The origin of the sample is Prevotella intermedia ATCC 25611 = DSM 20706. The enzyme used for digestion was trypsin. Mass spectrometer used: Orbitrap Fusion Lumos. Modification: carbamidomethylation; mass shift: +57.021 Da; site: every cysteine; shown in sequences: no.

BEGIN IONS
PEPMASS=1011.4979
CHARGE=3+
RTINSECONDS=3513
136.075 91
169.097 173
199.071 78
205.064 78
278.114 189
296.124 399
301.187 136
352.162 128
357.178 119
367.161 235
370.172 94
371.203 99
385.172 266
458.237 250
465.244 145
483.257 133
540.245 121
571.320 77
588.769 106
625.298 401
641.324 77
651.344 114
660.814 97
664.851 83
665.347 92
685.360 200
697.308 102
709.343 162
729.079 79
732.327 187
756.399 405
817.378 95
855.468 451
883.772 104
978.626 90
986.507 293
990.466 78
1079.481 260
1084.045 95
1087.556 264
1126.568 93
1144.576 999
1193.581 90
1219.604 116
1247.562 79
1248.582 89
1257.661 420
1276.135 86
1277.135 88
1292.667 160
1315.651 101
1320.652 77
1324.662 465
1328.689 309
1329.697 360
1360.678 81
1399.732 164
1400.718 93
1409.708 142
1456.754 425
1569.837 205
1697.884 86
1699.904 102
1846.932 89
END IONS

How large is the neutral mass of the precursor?
Mass (neutral) 3031.472 Da, computed as (m/z − 1.00728) × 3.

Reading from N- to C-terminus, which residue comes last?
Lysine, K.

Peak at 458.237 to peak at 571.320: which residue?
A residue mass of 113.084, that of leucine or isoleucine (L/I), matches the observed gap of 113.083.

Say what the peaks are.
Y immonium	136.075
int(PA)	169.097
b2-H2O	199.071
int(M[+15.9949]G)	205.064
b3-H2O	296.124
a4	357.178
b4-H2O	367.161
int(PGGGT)	370.172
y3	371.203
b4	385.172
y4	458.237
int(PGGGTI)	483.257
y5	571.320
y13++	664.851
y13++ iso1	665.347
y6	685.360
y7	756.399
y8	855.468
y9	986.507
y10	1087.556
y11-H2O	1126.568
y11	1144.576
y12	1257.661
y27++	1276.135
y28-CH4SO++	1292.667
y28-H2O++	1315.651
y28++	1324.662
y13	1328.689
y13 iso1	1329.697
y14	1399.732
y15	1456.754
y16	1569.837
y18	1697.884

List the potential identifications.
ESPAPGGGTISAYM[+15.9949]GALGAALGTMVANLSSHK (0.99)

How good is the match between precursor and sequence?
Since the calculated m/z is 1011.4987, the error works out to -0.8 ppm.